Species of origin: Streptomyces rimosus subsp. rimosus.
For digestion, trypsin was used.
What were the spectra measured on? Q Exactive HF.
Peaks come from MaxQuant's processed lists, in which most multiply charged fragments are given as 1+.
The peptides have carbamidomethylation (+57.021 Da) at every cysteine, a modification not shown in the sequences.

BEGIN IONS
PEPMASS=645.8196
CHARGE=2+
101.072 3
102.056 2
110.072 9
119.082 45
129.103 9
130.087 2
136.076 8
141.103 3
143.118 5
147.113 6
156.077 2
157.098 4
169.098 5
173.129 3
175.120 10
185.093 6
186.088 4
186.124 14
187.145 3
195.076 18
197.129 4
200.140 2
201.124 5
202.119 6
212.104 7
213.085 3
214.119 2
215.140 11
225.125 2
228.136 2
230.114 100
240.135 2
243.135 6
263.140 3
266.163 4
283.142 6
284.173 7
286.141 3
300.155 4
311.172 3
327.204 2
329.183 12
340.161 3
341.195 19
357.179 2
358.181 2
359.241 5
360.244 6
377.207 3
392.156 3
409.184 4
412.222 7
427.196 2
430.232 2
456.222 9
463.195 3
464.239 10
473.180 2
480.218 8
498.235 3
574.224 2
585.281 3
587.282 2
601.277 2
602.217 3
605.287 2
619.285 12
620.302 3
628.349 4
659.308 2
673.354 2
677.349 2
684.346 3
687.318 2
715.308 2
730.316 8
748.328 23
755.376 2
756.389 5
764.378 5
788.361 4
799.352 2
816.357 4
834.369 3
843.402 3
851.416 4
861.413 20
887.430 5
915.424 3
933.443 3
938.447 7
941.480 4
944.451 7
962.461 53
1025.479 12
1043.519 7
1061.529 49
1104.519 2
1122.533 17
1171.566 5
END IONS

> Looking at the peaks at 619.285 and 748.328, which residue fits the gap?
The spacing comes out at 129.043. That corresponds to glutamate (E), residue mass 129.043.

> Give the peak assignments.
y1+ +K = 147.113, y2+ +H = 284.173, y3+ +G = 341.195, y4+ +D = 456.222, y5+ +Y = 619.285, y6+ +E = 748.328, y7+ +I = 861.413, y8+ +T = 962.461, y9+ +V = 1061.529, b2+ +TQ = 230.114, b3+ +V = 329.183, b4+ +T = 430.232, y1-H2O+ = 129.103, y1-NH3+ = 130.087, y2-H2O+ = 266.163, y5-H2O+ = 601.277, y6-H2O+ = 730.316, y7-H2O+ = 843.402, y8-H2O+ = 944.451, y9-H2O+ = 1043.519, b2-H2O+ = 212.104, b2-NH3+ = 213.085, b3-H2O+ = 311.172, b4-H2O+ = 412.222, a2+ = 202.119, internal VT-CO = 173.129, internal TI-CO = 187.145, internal TI-H2O = 197.129, internal QV-CO = 200.140, internal VT = 201.124, internal TI = 215.140, internal IE-H2O = 225.125, internal QV = 228.136, internal IE = 243.135, internal YDGH = 473.180, imm Q = 101.072, imm E = 102.056, imm H = 110.072, imm Y = 136.076

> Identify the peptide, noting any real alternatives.
TQVTIEYDGHK
P(correct): 99%

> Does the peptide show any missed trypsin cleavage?
No site was missed.

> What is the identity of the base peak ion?
Ion: b2+. m/z: 230.114. Corresponds to the first 2 residues (TQ), charge 1+.

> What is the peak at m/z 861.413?
At m/z 861.413 the ion is y7+, which denotes the last 7 residues (IEYDGHK), charge 1+.